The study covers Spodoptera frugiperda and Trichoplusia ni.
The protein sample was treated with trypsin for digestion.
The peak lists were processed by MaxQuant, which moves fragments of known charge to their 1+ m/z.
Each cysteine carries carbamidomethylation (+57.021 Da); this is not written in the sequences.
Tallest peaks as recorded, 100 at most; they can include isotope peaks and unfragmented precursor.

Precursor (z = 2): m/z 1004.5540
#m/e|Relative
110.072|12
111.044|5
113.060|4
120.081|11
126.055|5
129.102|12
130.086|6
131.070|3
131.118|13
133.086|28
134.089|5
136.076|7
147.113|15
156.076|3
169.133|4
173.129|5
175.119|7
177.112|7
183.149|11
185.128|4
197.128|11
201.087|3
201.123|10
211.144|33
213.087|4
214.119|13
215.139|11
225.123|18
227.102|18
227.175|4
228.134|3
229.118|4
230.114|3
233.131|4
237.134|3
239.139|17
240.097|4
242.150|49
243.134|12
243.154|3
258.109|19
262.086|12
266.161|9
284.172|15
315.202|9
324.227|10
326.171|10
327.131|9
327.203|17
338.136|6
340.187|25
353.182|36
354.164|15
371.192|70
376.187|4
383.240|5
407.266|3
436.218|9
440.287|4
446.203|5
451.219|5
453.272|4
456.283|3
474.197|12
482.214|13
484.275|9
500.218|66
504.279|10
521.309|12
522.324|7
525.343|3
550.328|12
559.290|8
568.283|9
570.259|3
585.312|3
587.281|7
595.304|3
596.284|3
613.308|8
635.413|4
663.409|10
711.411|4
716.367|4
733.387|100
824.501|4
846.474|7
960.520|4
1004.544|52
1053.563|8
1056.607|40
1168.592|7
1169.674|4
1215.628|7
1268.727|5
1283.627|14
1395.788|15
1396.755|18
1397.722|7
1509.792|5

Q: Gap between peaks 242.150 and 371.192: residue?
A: The residue matching the gap of 129.042 is glutamate (E), residue mass 129.043.

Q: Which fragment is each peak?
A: 147.113 [y1], 407.266 [y3], 521.309 [y4], 733.387 [y6], 846.474 [y7], 1056.607 [y9], 1395.788 [y12], 242.150 [b2], 371.192 [b3], 484.275 [b4], 129.102 [y1-H2O], 130.086 [y1-NH3], 504.279 [y4-NH3], 716.367 [y6-NH3], 225.123 [b2-NH3], 353.182 [b3-H2O], 354.164 [b3-NH3], 595.304 [b5-H2O], 456.283 [a4], 324.227 [LPL internal], 326.171 [IPD internal], 327.131 [PDN internal], 340.187 [IEP internal], 453.272 [ELPL internal], 474.197 [PDNF internal], 550.328 [PELPL internal], 587.281 [PDNFL internal], 663.409 [PELPLI internal], 120.081 [Imm-F], 243.154 [b2 M+1]

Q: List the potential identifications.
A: IQEIEPELPLIPDNFLK, probability 99%

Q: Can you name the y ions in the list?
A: y1, y3, y4, y6, y7, y9 and y12.

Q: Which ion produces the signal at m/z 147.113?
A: m/z 147.113 is due to y1, that is, the last residue (K), charge 1+.

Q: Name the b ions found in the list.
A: b2, b3 and b4.

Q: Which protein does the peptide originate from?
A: Activating transcription factor 7-interacting protein 1 (LOC118272496, A0A9R0D8Z8, Spodoptera frugiperda), residues 468 to 484; number of other genes with the same peptide: 2.